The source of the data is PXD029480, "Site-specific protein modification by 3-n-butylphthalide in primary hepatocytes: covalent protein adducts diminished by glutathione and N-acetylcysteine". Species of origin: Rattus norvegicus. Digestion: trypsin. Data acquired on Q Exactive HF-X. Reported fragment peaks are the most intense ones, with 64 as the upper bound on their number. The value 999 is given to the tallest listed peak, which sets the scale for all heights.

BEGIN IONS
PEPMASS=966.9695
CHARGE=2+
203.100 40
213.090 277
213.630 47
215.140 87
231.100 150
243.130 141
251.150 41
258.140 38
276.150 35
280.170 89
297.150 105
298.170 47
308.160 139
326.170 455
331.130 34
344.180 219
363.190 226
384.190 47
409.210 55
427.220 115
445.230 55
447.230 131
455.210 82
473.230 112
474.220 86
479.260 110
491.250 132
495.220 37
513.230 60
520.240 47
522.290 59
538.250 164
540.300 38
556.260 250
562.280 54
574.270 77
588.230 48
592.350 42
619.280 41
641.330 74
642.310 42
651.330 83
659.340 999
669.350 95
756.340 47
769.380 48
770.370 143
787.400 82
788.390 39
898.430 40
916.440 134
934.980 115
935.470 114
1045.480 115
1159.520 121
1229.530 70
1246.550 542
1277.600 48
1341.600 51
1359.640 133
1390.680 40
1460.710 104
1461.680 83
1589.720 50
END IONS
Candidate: DLIHLSHTM[Oxidation]LHGDGTNR
How sure: 0.90
Modified residues: oxidation on M9 | Elemental formula: C80H129N27O27S | Calculated monoisotopic mass: 1931.9272 Da | Mass error: -1.4 ppm | Bond coverage: 5 of 16 | Taxon: Rattus norvegicus | Residues the ladder does not order: D1-H4, S6-L10, G12-D13, G14-R17
Assignments: y4 (447.230), b4 (479.260), b5 (592.350), y6 (619.280), y7 (756.340), y12-CH4SO (1277.600), y12 (1341.600), y13-CH4SO (1390.680)